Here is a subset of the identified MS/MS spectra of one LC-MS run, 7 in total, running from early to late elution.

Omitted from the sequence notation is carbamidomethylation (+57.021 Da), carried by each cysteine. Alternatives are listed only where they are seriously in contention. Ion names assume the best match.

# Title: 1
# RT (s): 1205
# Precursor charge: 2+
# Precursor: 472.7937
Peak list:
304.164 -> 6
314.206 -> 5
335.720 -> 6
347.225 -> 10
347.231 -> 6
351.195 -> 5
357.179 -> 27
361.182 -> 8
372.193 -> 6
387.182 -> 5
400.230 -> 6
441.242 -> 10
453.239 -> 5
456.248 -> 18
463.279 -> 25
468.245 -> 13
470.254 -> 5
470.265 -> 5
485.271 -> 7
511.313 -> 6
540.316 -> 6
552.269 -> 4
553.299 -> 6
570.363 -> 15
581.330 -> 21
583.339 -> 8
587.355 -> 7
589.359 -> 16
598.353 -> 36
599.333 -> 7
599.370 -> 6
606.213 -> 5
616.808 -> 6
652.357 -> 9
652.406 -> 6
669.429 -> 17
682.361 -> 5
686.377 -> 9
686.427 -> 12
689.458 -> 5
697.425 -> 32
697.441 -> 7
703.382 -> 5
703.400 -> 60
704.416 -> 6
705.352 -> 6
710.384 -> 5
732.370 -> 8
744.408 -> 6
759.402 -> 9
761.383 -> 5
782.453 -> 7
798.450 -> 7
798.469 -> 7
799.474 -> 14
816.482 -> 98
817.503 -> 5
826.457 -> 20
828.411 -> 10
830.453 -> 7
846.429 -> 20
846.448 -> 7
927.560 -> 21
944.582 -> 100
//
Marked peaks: 347.231 = y3, 589.359 = y5, 703.400 = y6, 816.482 = y7, 485.271 = b4, 598.353 = b5, 697.425 = b6, 798.469 = b7, 686.377 = y6-NH3, 400.230 = y7-NH3²⁺, 468.245 = b4-NH3, 581.330 = b5-NH3, 570.363 = a5, 669.429 = a6, 944.582 = parent, 314.206 = internal IVT, 357.179 = internal LNE, 456.248 = internal NEIV, 470.265 = internal LNEI
Best hit: KLNEIVTK 0.99
Modifications: none | Monoisotopic mass: 943.5702 Da | Species: Chryseobacterium nematophagum | Measured neutral mass: 943.573 Da

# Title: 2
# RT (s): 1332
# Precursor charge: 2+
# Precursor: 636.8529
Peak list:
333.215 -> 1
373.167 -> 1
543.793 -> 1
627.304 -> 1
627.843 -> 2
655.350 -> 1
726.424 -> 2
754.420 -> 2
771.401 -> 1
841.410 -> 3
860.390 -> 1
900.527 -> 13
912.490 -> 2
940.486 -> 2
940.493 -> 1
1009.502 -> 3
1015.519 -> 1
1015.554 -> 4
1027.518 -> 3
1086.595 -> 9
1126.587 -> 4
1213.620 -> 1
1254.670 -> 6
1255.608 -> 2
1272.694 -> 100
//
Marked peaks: 333.215 = y3, 900.527 = y8, 1015.554 = y9, 1086.595 = y10, 543.793 = y10²⁺, 373.167 = b4, 841.410 = b8, 940.486 = b9, 1027.518 = b10, 1126.587 = b11, 1009.502 = b10-H2O, 912.490 = a9, 627.843 = parent-H2O²⁺, 1272.694 = parent, 655.350 = internal PTRNVS
Best hit: SVADPTRNVSVK 0.99
Modifications: none | Monoisotopic mass: 1271.6834 Da | Measured neutral mass: 1271.691 Da

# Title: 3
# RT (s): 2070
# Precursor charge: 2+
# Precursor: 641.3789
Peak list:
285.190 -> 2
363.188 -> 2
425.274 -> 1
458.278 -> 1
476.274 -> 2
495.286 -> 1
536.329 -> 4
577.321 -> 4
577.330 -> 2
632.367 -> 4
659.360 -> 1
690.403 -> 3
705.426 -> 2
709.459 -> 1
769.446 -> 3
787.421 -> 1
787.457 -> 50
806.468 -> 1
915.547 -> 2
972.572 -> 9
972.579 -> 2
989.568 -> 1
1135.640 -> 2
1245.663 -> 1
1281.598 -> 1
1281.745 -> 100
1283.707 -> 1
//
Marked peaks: 363.188 = y3, 476.274 = y4, 577.321 = y5, 690.403 = y6, 787.457 = y7, 915.547 = y8, 458.278 = y8²⁺, 972.572 = y9, 536.329 = y10²⁺, 495.286 = b5, 705.426 = b7, 806.468 = b8, 1135.640 = b11, 769.446 = y7-H2O, 989.568 = b10-NH3, 632.367 = parent-H2O²⁺, 1281.745 = parent, 285.190 = internal VGK, 425.274 = internal PLTL
Best hit: [-17.0265]-QVVGKPLTLSEK 0.99
Modifications: cyclisation to pyroglutamate on the N-terminus | Monoisotopic mass: 1280.7340 Da | Species: Chryseobacterium nematophagum | Measured neutral mass: 1280.743 Da

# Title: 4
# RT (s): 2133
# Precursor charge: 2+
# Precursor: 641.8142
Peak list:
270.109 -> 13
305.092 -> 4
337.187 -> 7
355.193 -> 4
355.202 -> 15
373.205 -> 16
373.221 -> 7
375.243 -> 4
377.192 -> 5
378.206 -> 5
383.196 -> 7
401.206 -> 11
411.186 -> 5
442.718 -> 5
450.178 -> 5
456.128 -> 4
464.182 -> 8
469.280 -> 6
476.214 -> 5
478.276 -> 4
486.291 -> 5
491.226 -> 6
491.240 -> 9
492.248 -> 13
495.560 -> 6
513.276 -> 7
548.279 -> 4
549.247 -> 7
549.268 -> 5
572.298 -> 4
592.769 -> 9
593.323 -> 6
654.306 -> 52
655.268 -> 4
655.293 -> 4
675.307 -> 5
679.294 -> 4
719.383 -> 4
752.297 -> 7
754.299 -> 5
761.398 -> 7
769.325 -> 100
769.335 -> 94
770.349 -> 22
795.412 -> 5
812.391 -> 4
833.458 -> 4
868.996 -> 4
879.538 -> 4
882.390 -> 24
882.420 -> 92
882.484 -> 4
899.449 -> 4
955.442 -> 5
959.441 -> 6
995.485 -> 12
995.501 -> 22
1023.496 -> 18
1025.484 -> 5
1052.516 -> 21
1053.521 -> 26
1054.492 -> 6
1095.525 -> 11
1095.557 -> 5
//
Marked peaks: 377.192 = y3, 491.240 = y4, 654.306 = y5, 769.325 = y6, 882.420 = y7, 995.501 = y8, 1052.516 = y9, 401.206 = b4, 752.297 = y6-NH3, 270.109 = b3-H2O, 383.196 = b4-H2O, 959.441 = b9-H2O, 464.182 = internal DYNA, 1053.521 = y9 13C
Best hit: ETGLIDYNAMR 0.99
Modifications: none | Monoisotopic mass: 1281.6023 Da | Species: Chryseobacterium nematophagum | Measured neutral mass: 1281.614 Da

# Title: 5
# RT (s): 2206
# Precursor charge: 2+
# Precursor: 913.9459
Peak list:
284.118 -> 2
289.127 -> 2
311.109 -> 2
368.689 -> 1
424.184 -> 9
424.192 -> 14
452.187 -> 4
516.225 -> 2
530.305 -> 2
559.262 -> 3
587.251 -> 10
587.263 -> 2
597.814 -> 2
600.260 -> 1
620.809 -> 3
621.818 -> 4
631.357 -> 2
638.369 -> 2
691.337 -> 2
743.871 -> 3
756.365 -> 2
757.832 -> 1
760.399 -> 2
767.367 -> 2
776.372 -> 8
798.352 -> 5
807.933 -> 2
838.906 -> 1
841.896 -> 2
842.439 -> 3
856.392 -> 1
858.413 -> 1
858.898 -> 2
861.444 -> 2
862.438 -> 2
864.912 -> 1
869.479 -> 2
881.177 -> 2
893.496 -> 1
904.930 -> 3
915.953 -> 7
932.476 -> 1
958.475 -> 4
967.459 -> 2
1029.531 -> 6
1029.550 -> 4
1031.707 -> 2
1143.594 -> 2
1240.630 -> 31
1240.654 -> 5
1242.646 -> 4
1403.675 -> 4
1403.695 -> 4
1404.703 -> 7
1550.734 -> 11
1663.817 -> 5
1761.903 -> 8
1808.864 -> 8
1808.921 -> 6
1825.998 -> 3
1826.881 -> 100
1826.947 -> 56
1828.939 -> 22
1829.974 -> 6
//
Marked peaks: 530.305 = y4, 631.357 = y5, 760.399 = y6, 861.444 = y7, 932.476 = y8, 1029.531 = y9, 1143.594 = y10, 1240.630 = y11, 620.809 = y11²⁺, 1403.695 = y12, 1550.734 = y13, 1663.817 = y14, 424.192 = b3, 587.251 = b4, 798.352 = b6, 767.367 = b13²⁺, 559.262 = a4, 904.930 = parent-H2O²⁺, 1826.881 = parent, 1404.703 = y12 13C
Best hit: YIM[+15.9949]YPNPATETVHFK 0.99
Modifications: oxidation on M3 | Monoisotopic mass: 1825.8709 Da | Species: Chryseobacterium nematophagum | Measured neutral mass: 1825.877 Da

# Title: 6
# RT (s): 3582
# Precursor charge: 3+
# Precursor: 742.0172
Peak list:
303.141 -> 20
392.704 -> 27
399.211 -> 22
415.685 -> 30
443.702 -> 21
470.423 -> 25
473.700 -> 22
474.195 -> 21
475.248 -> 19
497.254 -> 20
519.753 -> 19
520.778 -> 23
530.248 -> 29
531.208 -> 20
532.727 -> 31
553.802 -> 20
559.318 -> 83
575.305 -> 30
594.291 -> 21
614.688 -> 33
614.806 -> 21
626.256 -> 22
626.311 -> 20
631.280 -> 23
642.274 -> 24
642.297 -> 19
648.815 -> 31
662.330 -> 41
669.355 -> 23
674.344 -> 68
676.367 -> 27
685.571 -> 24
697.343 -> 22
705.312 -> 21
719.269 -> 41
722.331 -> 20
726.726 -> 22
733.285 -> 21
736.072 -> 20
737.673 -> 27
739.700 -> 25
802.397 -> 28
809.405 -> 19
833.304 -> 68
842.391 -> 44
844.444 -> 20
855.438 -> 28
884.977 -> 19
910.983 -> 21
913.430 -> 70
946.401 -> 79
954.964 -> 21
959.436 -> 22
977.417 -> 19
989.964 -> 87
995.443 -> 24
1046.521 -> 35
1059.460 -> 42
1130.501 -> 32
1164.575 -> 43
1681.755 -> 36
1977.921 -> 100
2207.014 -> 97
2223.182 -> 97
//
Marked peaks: 575.305 = y5, 662.330 = y6, 809.405 = y7, 719.269 = b6, 833.304 = b7, 946.401 = b8, 473.700 = b8²⁺, 1059.460 = b9, 530.248 = b9²⁺, 1977.921 = b17, 802.397 = y14-NH3²⁺
Best hit: KACEDDNLIQDLFSKAELD 0.90
Modifications: only the fixed ones | Monoisotopic mass: 2223.0365 Da | Species: Chryseobacterium nematophagum | Measured neutral mass: 2223.030 Da

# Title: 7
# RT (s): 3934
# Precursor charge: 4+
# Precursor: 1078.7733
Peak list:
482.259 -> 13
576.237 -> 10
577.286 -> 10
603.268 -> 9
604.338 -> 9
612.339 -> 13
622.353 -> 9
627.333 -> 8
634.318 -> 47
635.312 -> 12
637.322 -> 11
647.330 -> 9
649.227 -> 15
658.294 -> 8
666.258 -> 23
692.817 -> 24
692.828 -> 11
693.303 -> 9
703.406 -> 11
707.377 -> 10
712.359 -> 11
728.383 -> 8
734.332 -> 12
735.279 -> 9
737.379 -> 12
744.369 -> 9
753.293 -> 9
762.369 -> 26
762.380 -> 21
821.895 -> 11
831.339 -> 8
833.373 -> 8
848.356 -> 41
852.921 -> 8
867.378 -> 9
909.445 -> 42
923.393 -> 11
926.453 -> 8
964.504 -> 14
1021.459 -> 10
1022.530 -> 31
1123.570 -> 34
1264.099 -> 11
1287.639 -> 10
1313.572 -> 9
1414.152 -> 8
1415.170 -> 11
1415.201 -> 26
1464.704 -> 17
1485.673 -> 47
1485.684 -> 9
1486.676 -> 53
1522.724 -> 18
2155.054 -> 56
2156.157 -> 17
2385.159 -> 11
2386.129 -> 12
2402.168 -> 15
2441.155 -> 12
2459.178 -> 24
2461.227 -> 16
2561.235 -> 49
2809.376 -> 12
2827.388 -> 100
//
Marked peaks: 577.286 = y5, 634.318 = y6, 762.369 = y7, 909.445 = y8, 1022.530 = y9, 1123.570 = y10, 2402.168 = y21, 2459.178 = y22, 2827.388 = y26, 1464.704 = y27²⁺, 666.258 = b6, 753.293 = b7, 923.393 = b9, 1313.572 = b12, 1485.673 = b14, 744.369 = y7-H2O, 635.312 = y11-NH3²⁺, 2385.159 = y21-NH3, 2441.155 = y22-H2O, 2809.376 = y26-H2O, 649.227 = b6-NH3, 735.279 = b7-H2O, 848.356 = b8-H2O, 1486.676 = b14 13C
Best hit: MDFSNASLGYLNATPAVTGPVDLNFTNTNYTIFQGTNNTK 0.90
Modifications: none | Monoisotopic mass: 4311.0430 Da | Measured neutral mass: 4311.064 Da

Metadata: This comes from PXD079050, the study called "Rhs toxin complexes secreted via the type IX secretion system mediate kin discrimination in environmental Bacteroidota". Sample from Chryseobacterium nematophagum. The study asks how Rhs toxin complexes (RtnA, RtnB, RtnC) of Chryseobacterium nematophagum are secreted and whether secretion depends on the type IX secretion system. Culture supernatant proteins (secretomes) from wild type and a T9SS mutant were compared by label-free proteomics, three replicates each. Sample details: material: culture supernatant (secreted proteins); genotype: wild type; time: overnight culture; extract: TCA precipitation. Digestion enzyme: trypsin. Tandem mass spectra were obtained on timsTOF HT.